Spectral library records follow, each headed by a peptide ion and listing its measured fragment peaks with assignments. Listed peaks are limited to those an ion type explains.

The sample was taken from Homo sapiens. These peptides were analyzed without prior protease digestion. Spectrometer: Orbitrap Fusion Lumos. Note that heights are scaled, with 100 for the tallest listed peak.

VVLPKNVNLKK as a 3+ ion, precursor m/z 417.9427
129.102 25 y1-H2O+
130.086 5 y1-NH3+
147.113 7 y1+
171.149 22 a2+
185.165 5 int. VL-CO
199.144 14 b2+
213.159 2 int. VL
226.154 6 int. PK
502.333 3 y4+
518.831 2 y9-NH3++
553.307 1 int. PKNVN
601.403 3 y5+
666.391 4 int. PKNVNL
715.446 16 y6+
843.537 19 y7+
940.591 100 y8+
1053.674 29 y9+
1152.742 9 y10+
Posterior probability: 99%

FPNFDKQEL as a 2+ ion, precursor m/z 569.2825
120.081 14 Imm-F
132.102 5 y1+
217.133 9 a2+
243.133 9 y2-H2O+
245.128 9 b2+
359.171 4 b3+
439.209 3 b7++
474.196 4 int. PNFD
486.742 4 y8-H2O++
487.232 10 y8-NH3++
560.770 6 precursor-NH3++
602.294 3 int. PNFDK
621.267 8 b5+
632.323 6 y5+
749.362 6 b6+
779.391 10 y6+
877.424 5 b7+
893.438 26 y7+
990.484 100 y8+
1006.461 12 b8+
1137.553 54 precursor+
Posterior probability: 99%

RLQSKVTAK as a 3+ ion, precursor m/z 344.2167
129.102 100 y1-H2O+
130.086 31 y1-NH3+
147.112 36 y1+
200.139 5 y2-H2O+
201.123 11 y2-NH3+
218.150 24 y2+
242.197 13 a2+
253.165 13 b2-NH3+
270.192 49 b2+
319.197 36 y3+
370.256 10 a3+
398.249 28 b3+
400.255 5 y4-H2O+
418.265 25 y4+
457.287 26 a4+
467.272 8 b4-H2O+
468.254 9 b4-NH3+
485.281 30 b4+
596.351 10 b5-NH3+
613.377 43 b5+
684.450 18 a6+
694.433 41 b6-H2O+
712.444 25 b6+
785.496 10 a7+
813.492 10 b7+
1030.634 32 precursor+
Posterior probability: 99%

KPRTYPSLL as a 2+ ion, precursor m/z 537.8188
132.101 6 y1+
136.075 2 Imm-Y
173.128 2 int. SL-CO
185.091 3 int. PS
201.122 2 int. SL
226.154 5 b2+
245.185 7 y2+
406.724 5 b7-H2O++
407.216 3 b7-NH3++
429.269 4 y4+
528.810 7 precursor-H2O++
529.306 10 precursor-NH3++
646.369 12 b5+
743.419 7 b6+
812.439 12 b7-H2O+
830.451 44 b7+
915.543 33 a8+
925.523 20 b8-H2O+
943.534 67 b8+
946.534 16 y8+
1074.628 100 precursor+
Posterior probability: 99%

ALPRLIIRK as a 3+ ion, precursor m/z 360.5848
129.102 5 y1-H2O+
130.086 2 y1-NH3+
147.112 2 y1+
157.133 21 a2+
185.128 3 b2+
254.160 2 int. PR
286.187 1 y2-NH3+
299.210 2 y7+++
416.297 2 y3+
480.328 2 int. LPRL
529.379 3 y4+
593.411 3 int. PRLII
642.463 4 y5+
781.537 2 y6-NH3+
878.590 15 y7-NH3+
895.617 100 y7+
1008.698 5 y8+
Posterior probability: 99%